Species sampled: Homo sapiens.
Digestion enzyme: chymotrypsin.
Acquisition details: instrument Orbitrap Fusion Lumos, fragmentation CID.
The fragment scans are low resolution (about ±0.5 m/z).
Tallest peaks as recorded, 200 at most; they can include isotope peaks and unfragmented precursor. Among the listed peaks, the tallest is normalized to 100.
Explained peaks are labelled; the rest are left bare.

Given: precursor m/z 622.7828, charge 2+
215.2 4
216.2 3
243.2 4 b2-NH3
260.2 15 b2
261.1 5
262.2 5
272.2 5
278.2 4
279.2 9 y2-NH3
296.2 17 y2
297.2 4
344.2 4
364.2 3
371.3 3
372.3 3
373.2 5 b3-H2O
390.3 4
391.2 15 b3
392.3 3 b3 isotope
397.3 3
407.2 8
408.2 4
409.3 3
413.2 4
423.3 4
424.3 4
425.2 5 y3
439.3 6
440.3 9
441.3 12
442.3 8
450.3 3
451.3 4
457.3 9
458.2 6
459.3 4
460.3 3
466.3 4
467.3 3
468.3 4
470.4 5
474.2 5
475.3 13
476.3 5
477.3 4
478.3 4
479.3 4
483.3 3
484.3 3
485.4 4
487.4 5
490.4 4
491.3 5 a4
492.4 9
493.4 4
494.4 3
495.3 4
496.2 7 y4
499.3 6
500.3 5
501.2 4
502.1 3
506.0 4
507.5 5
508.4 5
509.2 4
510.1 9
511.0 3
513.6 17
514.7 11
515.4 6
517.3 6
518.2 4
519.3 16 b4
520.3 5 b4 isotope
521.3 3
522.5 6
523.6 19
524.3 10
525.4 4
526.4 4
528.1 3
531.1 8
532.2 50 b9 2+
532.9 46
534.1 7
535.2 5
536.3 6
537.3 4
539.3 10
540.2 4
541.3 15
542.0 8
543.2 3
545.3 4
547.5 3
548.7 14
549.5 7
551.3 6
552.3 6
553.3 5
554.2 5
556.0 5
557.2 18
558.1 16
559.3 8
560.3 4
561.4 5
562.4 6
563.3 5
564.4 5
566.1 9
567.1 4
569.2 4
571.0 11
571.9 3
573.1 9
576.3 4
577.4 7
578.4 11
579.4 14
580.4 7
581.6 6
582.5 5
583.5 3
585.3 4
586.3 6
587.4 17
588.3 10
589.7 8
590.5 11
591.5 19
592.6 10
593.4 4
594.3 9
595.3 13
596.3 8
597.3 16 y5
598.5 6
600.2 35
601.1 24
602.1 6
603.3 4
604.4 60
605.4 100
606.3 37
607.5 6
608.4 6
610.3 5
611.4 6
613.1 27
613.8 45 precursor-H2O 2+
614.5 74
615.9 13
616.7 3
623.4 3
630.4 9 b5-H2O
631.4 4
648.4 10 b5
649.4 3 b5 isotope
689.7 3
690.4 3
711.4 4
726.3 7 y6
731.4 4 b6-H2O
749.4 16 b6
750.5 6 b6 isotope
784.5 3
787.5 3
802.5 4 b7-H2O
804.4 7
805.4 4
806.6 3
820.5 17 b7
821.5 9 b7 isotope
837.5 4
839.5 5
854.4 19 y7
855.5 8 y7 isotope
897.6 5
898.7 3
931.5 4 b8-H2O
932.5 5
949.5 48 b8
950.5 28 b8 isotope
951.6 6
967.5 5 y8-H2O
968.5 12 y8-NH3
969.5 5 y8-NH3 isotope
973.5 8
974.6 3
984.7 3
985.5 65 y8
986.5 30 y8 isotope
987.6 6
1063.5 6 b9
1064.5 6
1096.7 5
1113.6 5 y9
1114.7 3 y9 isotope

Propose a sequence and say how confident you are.
1. MKMKETAENY - high, 99%

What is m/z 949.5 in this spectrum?
That's b8 at m/z 949.5, in other words the first 8 residues (MKMKETAE), charge 1+.

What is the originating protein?
Stress-70 protein, mitochondrial (HSPA9, P38646), residues 172 to 181.